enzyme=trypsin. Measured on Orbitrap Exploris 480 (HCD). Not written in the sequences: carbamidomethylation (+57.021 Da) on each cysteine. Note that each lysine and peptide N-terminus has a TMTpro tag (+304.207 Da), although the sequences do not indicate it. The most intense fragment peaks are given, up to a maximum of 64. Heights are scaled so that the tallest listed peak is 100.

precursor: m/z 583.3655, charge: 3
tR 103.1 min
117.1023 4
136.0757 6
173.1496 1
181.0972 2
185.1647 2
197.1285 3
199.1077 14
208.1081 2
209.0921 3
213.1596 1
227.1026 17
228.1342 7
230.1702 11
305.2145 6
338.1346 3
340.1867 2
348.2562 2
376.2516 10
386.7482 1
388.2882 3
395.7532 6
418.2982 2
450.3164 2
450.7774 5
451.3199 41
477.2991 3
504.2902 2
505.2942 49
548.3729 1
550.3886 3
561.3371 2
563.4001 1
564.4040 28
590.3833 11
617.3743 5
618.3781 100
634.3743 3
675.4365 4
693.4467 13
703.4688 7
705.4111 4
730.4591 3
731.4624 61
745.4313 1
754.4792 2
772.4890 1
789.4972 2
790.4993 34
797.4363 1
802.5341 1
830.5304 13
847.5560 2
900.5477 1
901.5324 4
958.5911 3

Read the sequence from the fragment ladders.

Precursor m/z = 583.3655, charge = 3+, neutral mass = 1747.075 Da.

y ions in order from the C-terminus, measured from water plus a proton (19.018):
y1 451.3199: +432.3021 = K(+304.21)
y2 564.4040: +113.0841 = L/I
y3 693.4467: +129.0427 = E
y4 790.4993: +97.0526 = P
MH+ exceeds the last y ion by 957.58, corresponding to an unread stretch

b ladder, starting at 1.007 for a proton, read from the N-terminus:
b1 376.2516: +375.2443 = A with the terminal +304.21
b2 505.2942: +129.0426 = E
b3 618.3781: +113.0839 = L/I
b4 731.4624: +113.0843 = L/I
b5 830.5304: +99.0680 = V
b6 958.5911: +128.0607 = Q

Answer: the peptide is AELIVQPELK, with calculated mass 1747.074 Da. These steps cannot tell L from I.

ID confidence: 0.99
Fragment annotation:
| m/z | ion |
|---|---|
| 618.3781 | b3 |
| 731.4624 | b4 |
| 505.2942 | b2 |
| 451.3199 | y1 |
| 790.4993 | y4 |
| 564.4040 | y2 |
| 227.1026 | internal PE |
| 199.1077 | internal PE-CO |
| 830.5304 | b5 |
| 693.4467 | y3 |
| 590.3833 | a3 |
| 376.2516 | b1 |
| 703.4688 | a4 |
| 228.1342 | internal VQ |
| 305.2145 | cleaved tag |
| 395.7532 | y4²⁺ |
| 450.7774 | y5-H2O²⁺ |
| 675.4365 | y3-H2O |
| 901.5324 | y5-NH3 |
| 477.2991 | a2 |
| 209.0921 | internal PE-H2O |
| 958.5911 | b6 |
| 348.2562 | a1 |
| 185.1647 | internal IV-CO |
| 340.1867 | internal PEL |
| 900.5477 | y5-H2O |
| 802.5341 | a5 |
| 386.7482 | y4-H2O²⁺ |
| 213.1596 | internal IV |
| 772.4890 | y4-H2O |